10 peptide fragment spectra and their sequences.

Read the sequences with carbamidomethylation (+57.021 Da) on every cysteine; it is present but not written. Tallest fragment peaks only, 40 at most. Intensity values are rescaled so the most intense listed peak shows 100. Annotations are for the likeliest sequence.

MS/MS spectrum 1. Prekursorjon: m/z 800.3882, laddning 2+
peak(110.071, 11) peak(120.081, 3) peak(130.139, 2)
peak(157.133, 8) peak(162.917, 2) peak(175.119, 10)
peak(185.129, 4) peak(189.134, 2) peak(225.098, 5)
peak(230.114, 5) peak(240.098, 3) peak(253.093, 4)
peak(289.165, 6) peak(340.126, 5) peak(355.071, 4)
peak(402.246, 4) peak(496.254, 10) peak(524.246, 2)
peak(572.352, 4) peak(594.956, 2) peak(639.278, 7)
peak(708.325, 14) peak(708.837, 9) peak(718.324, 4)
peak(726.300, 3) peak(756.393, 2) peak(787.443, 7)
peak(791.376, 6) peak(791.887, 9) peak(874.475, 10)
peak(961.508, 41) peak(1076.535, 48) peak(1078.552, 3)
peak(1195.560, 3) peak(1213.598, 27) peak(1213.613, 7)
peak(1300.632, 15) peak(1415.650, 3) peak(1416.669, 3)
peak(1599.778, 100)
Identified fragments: 1599.778 prec, 1076.535 y10, 961.508 y9, 1213.598 y11, 1300.632 y12, 708.325 y13++, 110.071 immonium H, 496.254 a5, 874.475 y8, 175.119 y1, 791.887 prec-NH3++, 157.133 a2, 639.278 b6, 787.443 y7, 289.165 y2, 791.376 prec-H2O++, 340.126 internal DSH, 225.098 internal SH, 572.352 y5, 185.129 b2, 402.246 y3, 253.093 internal HD, 1415.650 y13, 726.300 b7, 524.246 b5
Interpretation: AIDSHDSSTNGLINR, 0.99
Theoretical neutral mass: 1598.7649 Da
Mass error: -1.9 ppm
Precursor neutral mass: 1598.762 Da
Order not fixed by the main ion series: A1-I2, T9-N10, G11-L12

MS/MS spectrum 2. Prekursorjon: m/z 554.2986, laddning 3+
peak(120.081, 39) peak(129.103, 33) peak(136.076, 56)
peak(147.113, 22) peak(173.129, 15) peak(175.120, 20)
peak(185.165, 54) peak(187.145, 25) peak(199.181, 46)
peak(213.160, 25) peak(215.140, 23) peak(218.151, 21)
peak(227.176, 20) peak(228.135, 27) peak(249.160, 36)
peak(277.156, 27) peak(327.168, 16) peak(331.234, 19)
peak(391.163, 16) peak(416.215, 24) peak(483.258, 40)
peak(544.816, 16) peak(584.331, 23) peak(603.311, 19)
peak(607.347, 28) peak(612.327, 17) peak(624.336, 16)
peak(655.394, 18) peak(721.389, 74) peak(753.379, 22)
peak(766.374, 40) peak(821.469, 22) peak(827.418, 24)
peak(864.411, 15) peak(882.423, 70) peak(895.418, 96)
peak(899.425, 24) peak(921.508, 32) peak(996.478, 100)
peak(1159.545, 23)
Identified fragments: 721.389 y6, 120.081 immonium F, 129.103 y1-H2O, 921.508 y8, 607.347 y5, 827.418 b7, 584.331 a5, 147.113 y1, 218.151 y2, 331.234 y3, 612.327 b5, 391.163 internal NFE
Interpretation: KHQFAQSLNFEIAK, 0.99
Theoretical neutral mass: 1659.8733 Da
Mass error: +0.4 ppm
Precursor neutral mass: 1659.874 Da
Order not fixed by the main ion series: K1-A5, F10-E11

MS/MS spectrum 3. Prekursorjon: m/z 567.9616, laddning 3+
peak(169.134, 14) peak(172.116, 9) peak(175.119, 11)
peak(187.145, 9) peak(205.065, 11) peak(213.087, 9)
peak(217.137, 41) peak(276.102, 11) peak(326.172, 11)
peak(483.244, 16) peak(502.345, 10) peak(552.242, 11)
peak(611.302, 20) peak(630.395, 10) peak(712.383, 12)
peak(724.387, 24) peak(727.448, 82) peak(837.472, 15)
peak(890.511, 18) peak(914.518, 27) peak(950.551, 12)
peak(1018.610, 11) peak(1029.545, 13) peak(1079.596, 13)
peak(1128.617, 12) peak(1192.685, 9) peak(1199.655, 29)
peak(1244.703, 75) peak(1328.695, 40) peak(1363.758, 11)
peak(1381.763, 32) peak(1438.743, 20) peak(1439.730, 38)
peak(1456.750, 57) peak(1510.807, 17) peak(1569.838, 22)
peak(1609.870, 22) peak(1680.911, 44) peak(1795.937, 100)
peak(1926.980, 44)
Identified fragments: 724.387 y7, 611.302 y6, 483.244 y5, 837.472 y8, 1079.596 y10, 950.551 y9, 205.065 b2, 276.102 b3, 175.119 y1, 1192.685 y11
Interpretation: M[Oxidation]GAYAIELLLQGHGGR, 0.90
Theoretical neutral mass: 1700.8668 Da
Mass error: -2.3 ppm
Precursor neutral mass: 1700.863 Da
Order not fixed by the main ion series: M1-G2, Y4-A5, G12-G15

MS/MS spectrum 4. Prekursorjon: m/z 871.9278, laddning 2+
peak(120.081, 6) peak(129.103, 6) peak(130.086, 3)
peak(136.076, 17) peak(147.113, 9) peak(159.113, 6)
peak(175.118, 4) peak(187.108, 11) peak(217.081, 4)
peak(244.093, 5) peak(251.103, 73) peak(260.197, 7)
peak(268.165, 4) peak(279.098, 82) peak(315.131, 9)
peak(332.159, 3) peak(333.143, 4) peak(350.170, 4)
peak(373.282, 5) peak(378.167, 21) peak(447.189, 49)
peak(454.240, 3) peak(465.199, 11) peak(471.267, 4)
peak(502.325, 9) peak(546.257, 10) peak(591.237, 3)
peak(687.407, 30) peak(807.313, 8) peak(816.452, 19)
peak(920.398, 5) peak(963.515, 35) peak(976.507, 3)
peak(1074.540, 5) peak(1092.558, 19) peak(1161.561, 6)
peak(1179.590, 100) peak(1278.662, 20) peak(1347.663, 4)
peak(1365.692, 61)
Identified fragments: 1179.590 y10, 279.098 b2, 251.103 a2, 1365.692 y12, 447.189 b4-H2O, 963.515 y8, 687.407 y6, 378.167 b3, 1278.662 y11, 1092.558 y9, 816.452 y7, 136.076 immonium Y, 465.199 b4, 187.108 internal VS, 546.257 b5-H2O, 502.325 y4, 147.113 y1, 315.131 internal EGQ, 260.197 y2, 159.113 internal VS-CO, 129.103 y1-H2O, 120.081 immonium F, 373.282 y3, 1074.540 y9-H2O, 217.081 internal SE, 350.170 a3, 130.086 y1-NH3
Interpretation: DYVSVSEFEGQEILK, 0.99
Theoretical neutral mass: 1741.8410 Da
Mass error: +0.0 ppm
Precursor neutral mass: 1741.841 Da
Order not fixed by the main ion series: D1-Y2, G10-Q11

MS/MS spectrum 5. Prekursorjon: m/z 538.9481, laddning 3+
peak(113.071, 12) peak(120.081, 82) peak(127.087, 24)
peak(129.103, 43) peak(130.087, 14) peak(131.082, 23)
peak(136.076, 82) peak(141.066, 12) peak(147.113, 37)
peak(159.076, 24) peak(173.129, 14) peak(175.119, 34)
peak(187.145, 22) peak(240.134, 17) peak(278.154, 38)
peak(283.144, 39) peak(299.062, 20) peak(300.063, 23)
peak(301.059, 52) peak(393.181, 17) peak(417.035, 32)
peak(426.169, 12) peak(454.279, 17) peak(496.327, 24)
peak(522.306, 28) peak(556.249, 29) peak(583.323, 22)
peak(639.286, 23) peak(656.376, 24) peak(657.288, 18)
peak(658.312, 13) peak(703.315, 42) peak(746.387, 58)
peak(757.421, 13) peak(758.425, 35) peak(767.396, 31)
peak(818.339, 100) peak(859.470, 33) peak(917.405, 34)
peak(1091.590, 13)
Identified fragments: 136.076 immonium Y, 746.387 y6, 129.103 y1-H2O, 147.113 y1, 859.470 y7, 556.249 b5, 639.286 b6-H2O, 583.323 y5, 454.279 y4, 130.087 y1-NH3
Interpretation: TPWGNTVIYEAHVK, 0.99
Theoretical neutral mass: 1613.8202 Da
Mass error: +1.4 ppm
Precursor neutral mass: 1613.822 Da
Order not fixed by the main ion series: T1-N5, T6-V7, A11-V13

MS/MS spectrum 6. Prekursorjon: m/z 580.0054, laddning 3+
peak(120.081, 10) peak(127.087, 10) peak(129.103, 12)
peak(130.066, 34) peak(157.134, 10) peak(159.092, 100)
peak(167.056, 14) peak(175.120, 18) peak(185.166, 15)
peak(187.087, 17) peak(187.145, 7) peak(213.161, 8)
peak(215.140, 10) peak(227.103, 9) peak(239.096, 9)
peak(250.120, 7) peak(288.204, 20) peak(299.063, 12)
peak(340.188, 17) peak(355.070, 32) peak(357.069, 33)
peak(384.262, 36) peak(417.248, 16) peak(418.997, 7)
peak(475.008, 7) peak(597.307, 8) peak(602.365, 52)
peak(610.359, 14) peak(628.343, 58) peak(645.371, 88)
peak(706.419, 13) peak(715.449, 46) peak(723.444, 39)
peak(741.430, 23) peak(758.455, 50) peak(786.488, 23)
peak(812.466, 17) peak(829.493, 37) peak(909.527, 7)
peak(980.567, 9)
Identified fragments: 645.371 b6, 628.343 b6-NH3, 758.455 b7, 741.430 b7-NH3, 288.204 y2, 175.120 y1, 417.248 y7++, 185.166 internal LV-CO, 120.081 immonium F, 980.567 y8, 213.161 internal LV
Interpretation: TSKRTALFADFLVLR, 0.90
Theoretical neutral mass: 1736.9937 Da
Mass error: +0.4 ppm
Precursor neutral mass: 1736.994 Da
Order not fixed by the main ion series: T1-A6, A9-V13

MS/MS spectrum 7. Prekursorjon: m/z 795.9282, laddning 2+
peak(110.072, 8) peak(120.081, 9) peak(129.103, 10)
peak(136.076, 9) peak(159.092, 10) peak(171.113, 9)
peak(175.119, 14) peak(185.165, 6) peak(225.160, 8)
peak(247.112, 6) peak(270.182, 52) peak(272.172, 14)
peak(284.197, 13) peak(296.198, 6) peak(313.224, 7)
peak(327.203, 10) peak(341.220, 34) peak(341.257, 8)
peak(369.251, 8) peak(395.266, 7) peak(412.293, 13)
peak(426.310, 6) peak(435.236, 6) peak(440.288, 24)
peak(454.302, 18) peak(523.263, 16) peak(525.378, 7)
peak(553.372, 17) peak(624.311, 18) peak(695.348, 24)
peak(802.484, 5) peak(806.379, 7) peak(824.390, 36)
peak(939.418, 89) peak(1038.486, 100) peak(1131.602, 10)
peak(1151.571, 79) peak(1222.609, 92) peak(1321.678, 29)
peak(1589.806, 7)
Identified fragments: 1038.486 y9, 1222.609 y11, 939.418 y8, 1151.571 y10, 270.182 b3, 824.390 y7, 341.220 internal GIVA, 1321.678 y12, 440.288 b5, 695.348 y6, 624.311 y5, 553.372 b6, 523.263 y4, 175.119 y1, 284.197 internal IVA, 412.293 a5, 129.103 a2, 136.076 immonium Y, 171.113 internal GI, 341.257 a4, 369.251 b4, 525.378 a6, 806.379 y7-H2O
Interpretation: VGIVALVDEATGYQR, 0.99
Theoretical neutral mass: 1589.8413 Da
Mass error: +0.3 ppm
Precursor neutral mass: 1589.842 Da
Order not fixed by the main ion series: V1-I3, G12-Q14

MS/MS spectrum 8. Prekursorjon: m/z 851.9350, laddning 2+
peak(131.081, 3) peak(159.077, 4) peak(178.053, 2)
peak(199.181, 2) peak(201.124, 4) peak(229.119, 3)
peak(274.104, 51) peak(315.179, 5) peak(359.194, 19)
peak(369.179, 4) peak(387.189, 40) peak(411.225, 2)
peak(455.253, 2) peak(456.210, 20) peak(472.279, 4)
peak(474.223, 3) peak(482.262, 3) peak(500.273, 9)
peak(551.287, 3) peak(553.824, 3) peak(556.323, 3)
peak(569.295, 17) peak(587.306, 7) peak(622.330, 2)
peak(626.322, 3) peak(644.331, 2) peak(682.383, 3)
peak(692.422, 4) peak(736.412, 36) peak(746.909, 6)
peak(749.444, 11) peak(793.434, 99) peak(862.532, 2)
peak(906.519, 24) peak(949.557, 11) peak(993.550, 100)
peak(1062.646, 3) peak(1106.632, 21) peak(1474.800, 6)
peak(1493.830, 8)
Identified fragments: 793.434 y6, 359.194 b4, 201.124 b2, 472.279 b5
Interpretation: LSASIGFM[Oxidation]SKM[Oxidation]TNKR, 0.90
Theoretical neutral mass: 1701.8542 Da
Mass error: +0.7 ppm
Precursor neutral mass: 1701.855 Da
Order not fixed by the main ion series: L1-S2, A3-S4, G6-S9, K10-R15

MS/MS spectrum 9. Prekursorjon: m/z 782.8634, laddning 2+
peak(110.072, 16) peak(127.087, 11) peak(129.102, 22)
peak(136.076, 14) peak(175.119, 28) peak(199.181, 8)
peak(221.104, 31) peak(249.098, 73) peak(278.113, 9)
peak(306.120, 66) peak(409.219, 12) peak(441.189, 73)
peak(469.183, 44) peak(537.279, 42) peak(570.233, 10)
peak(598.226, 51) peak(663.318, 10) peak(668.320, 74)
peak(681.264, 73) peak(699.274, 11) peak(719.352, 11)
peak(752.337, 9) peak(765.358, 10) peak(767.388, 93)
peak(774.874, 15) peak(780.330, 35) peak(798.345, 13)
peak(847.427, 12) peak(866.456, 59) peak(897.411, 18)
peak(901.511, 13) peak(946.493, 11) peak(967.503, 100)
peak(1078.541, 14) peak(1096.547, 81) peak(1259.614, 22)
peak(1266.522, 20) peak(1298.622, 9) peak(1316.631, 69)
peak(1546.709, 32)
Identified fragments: 967.503 y9, 767.388 y7, 1096.547 y10, 668.320 y6, 681.264 b6-H2O, 441.189 a4, 249.098 b2, 1316.631 y12, 306.120 b3, 866.456 y8, 598.226 b5, 469.183 b4, 537.279 y5, 780.330 b7-H2O, 221.104 a2, 175.119 y1, 1259.614 y11, 897.411 b8, 110.072 immonium H, 136.076 immonium Y, 1078.541 y10-H2O, 798.345 b7, 409.219 y3, 699.274 b6, 570.233 a5, 1298.622 y12-H2O
Interpretation: [Gln->pyro-Glu]-QHGYETVVMGASFR, 0.99
Theoretical neutral mass: 1563.7140 Da
Mass error: -1.1 ppm
Precursor neutral mass: 1563.712 Da
Order not fixed by the main ion series: Q1-H2, G10-A11, S12-F13

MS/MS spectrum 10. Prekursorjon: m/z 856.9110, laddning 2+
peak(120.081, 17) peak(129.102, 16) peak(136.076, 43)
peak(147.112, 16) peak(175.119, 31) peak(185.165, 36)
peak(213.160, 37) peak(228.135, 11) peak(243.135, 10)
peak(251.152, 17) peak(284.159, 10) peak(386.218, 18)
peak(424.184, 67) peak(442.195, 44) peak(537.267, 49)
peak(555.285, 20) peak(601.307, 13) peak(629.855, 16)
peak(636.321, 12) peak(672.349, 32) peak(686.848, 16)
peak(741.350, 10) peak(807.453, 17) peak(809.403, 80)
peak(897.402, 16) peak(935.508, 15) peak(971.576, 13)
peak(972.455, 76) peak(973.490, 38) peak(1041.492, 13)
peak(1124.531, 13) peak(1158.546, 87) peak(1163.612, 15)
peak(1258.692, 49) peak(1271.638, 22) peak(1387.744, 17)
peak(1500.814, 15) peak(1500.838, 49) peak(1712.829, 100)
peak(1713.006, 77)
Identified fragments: 1712.829 prec, 1158.546 y9, 809.403 y7, 972.455 y8, 424.184 b5-H2O, 537.267 b6-H2O, 442.195 b5, 136.076 immonium Y, 672.349 y6, 175.119 y1, 1271.638 y10, 555.285 b6, 386.218 y3, 686.848 y11++, 1041.492 b9, 601.307 y5, 636.321 y10++, 741.350 b7
Interpretation: [Gln->pyro-Glu]-QSAATLWYHANTPNR, 0.99
Theoretical neutral mass: 1711.8067 Da
Mass error: +0.5 ppm
Precursor neutral mass: 1711.807 Da
Order not fixed by the main ion series: Q1-A4, N11-T12, P13-N14

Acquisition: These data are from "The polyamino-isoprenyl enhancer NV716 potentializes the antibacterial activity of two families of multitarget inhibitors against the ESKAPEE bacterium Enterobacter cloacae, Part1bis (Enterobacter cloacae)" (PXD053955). Species sampled: Enterobacter cloacae. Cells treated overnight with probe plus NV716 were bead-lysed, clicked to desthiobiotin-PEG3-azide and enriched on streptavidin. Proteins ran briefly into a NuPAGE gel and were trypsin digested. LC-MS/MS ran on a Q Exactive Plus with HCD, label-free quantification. Digestion was done with trypsin. Measured on Q Exactive Plus. Charge deconvolution was applied to those fragments whose charge was readable.